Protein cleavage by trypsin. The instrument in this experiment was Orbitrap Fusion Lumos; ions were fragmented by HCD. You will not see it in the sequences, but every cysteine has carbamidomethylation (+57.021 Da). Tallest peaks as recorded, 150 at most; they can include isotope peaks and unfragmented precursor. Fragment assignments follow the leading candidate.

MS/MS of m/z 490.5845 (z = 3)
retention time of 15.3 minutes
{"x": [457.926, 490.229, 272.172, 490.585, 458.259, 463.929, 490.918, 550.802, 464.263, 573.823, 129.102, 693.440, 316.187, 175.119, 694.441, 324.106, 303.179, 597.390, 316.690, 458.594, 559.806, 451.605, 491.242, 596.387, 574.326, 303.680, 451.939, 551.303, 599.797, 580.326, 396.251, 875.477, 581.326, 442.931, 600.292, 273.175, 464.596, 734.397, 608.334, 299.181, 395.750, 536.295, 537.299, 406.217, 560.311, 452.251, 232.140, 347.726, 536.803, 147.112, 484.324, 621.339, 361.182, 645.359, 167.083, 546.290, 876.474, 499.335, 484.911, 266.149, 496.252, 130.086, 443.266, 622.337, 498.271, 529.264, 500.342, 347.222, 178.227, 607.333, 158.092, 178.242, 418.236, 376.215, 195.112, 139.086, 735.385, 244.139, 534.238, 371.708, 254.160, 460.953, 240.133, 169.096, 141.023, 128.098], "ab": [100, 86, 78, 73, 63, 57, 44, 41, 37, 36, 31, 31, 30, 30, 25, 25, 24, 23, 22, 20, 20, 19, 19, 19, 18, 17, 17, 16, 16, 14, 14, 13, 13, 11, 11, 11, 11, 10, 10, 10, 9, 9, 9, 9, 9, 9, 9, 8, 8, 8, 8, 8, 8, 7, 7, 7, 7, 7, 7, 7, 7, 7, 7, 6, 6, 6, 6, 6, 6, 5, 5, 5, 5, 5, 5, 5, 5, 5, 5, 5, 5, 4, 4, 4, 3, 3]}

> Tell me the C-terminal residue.
R, arginine.

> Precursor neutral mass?
1468.732 Da [(m/z − 1.00728) × 3].

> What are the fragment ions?
175.119 -> y1 +R | 272.172 -> y2 +P | 498.271 -> y4 +PE | 376.215 -> y6²⁺ +PR | 573.823 -> y10²⁺ | 324.106 -> b2 +RS[+79.9663] | 534.238 -> b4 +PL | 158.092 -> y1-NH3 | 254.160 -> y2-H2O | 734.397 -> y6-NH3 | 608.334 -> y11-H3PO4²⁺ | 550.802 -> b10-H3PO4²⁺ | 457.926 -> prec-H3PO4³⁺ | 484.911 -> prec-NH3³⁺ | 490.585 -> prec³⁺ | 273.175 -> y2 M+1 | 458.259 -> prec-H3PO4³⁺ M+1 | 458.594 -> prec-H3PO4³⁺ M+2 | 490.918 -> prec³⁺ M+1 | 551.303 -> b10-H3PO4²⁺ M+1 | 574.326 -> y10²⁺ M+1

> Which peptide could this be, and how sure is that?
1) RS[+79.9663]PLGQPRPEPR 99%

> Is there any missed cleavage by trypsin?
n = 1; after R1.

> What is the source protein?
Dendrin (Ddn, Q80TS7), residues 137 to 148.

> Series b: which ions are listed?
b2 and b4.